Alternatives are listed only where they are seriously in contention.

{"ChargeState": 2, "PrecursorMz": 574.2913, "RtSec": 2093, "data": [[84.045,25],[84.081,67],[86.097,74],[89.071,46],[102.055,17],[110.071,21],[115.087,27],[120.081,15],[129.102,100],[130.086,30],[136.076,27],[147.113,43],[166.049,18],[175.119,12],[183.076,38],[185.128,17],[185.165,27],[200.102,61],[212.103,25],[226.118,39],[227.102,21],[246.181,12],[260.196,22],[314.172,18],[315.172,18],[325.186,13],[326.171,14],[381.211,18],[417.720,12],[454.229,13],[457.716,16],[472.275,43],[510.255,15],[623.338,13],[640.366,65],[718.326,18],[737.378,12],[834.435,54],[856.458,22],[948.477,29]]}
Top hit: AQNPNLEYAK
Match confidence: 99%
Mods: none
Elemental formula: C50H78N14O17
Theoretical neutral mass: 1146.5669 Da
Mass error: +1.0 ppm
Share of listed intensity explained: 56%
Organism: Mytilus edulis
Residues the ladder does not order: A1-Q2, Y8-A9
What each peak is: 129.102 (y1-H2O), 86.097 (imm(L/I)), 84.081 (imm(K-NH3)), 200.102 (b2), 834.435 (y7), 147.113 (y1), 183.076 (b2-NH3), 130.086 (y1-NH3), 948.477 (y8), 136.076 (imm(Y)), 84.045 (imm(E-H2O)), 381.211 (y3), 102.055 (imm(E)), 510.255 (y4), 454.229 (internal PNLE), 623.338 (y5), 325.186 (internal PNL), 737.378 (y6), 417.720 (y7++)

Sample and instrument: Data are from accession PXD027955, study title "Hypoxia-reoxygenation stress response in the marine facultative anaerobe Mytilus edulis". This one is from Mytilus edulis. Recorded for this sample: material: digestive gland mitochondria; extract: phosphoprotein enrichment; treatment: hypoxia-reoxygenation (10 min anoxia, 15 min reoxygenation). The proteins had been digested by trypsin. Acquisition was done on Q Exactive.